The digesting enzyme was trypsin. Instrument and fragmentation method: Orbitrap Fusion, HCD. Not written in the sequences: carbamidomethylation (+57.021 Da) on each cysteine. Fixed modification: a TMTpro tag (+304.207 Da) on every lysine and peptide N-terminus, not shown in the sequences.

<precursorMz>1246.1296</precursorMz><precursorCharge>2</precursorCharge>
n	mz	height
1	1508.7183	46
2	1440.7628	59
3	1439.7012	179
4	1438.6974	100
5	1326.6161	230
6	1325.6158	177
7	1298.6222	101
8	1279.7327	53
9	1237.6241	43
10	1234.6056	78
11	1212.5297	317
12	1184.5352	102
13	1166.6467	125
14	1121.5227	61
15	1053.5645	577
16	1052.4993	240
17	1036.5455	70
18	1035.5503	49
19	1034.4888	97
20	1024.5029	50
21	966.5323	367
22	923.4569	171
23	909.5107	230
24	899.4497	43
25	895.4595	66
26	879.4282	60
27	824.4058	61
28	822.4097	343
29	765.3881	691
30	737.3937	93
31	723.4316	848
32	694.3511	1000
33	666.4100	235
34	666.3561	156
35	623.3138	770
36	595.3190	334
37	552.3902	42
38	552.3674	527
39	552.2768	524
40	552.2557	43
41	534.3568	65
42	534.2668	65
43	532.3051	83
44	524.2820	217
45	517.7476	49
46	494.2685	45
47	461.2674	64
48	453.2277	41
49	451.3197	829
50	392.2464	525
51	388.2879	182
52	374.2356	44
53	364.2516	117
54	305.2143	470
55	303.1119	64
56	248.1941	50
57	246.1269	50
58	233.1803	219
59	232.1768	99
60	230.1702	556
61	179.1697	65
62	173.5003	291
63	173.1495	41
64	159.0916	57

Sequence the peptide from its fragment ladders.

The uncharged mass of the precursor at m/z 1246.1296 (2+) is 2490.245 Da.

y series, read from the C-terminus, beginning at water plus a proton (19.018):
y1 451.3197: +432.3019 = K(+304.21)
y2 552.3674: +101.0477 = T
y3 666.4100: +114.0426 = N
y4 723.4316: +57.0216 = G
y5 909.5107: +186.0791 = W
y6 966.5323: +57.0216 = G
y7 1053.5645: +87.0322 = S
y8 1166.6467: +113.0822 = L/I
y9 1279.7327: +113.0860 = L/I
The last y ion falls 1211.52 short of MH+, which corresponds to a gap, not read here

b series, read from the N-terminus, starting from a proton (1.007):
b1 392.2464: +391.2391 = S with the terminal +304.21
b2 552.2768: +160.0304 = C(+57.02)
b3 623.3138: +71.0370 = A
b4 694.3511: +71.0373 = A
b5 765.3881: +71.0370 = A
b6 822.4097: +57.0216 = G
b7 923.4569: +101.0472 = T
b8 1052.4993: +129.0424 = E
b9 1212.5297: +160.0304 = C(+57.02)
b10 1325.6158: +113.0861 = L/I
b11 1438.6974: +113.0816 = L/I

The peptide assignment is SCAAAGTECLISGWGNTK, for which the calculated mass is 2490.249 Da. The steps do not tell L from I, so the letters chosen there are not shown by the ladders.

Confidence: 99%
Identified fragments:
159.09 → imm(W)
303.11 → internal CAA
305.21 → intact tag
364.25 → a1
392.25 → b1
451.32 → y1
524.28 → a2
534.27 → b2-H2O
534.36 → y2-H2O
552.28 → b2
552.37 → y2
595.32 → a3
623.31 → b3
666.36 → a4
666.41 → y3
694.35 → b4
723.43 → y4
737.39 → a5
765.39 → b5
822.41 → b6
895.46 → a7
909.51 → y5
923.46 → b7
966.53 → y6
1024.50 → a8
1034.49 → b8-H2O
1035.55 → y7-H2O
1036.55 → y7-NH3
1052.50 → b8
1053.56 → y7
1166.65 → y8
1184.54 → a9
1212.53 → b9
1237.62 → p-NH3²⁺
1279.73 → y9
1325.62 → b10
1326.62 → b10+i
1438.70 → b11